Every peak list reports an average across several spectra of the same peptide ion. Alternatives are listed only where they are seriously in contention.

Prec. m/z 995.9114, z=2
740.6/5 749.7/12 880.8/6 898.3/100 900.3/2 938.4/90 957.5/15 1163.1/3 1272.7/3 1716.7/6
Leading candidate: NNS[Phospho]PKS[Phospho]ENDNIVEDKK
Probability: 0.60
Labelled peaks: b14 = 1716.7, y11-H3PO4 = 1272.7, y12-H2O 2+ = 740.6, b7-NH3 = 900.3, y13-H3PO4 2+ or y12 2+ = 749.7

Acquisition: Sample species: Plasmodium falciparum. Frag. method: CID. Fragments were measured at unit resolution, so match them within 0.5 m/z.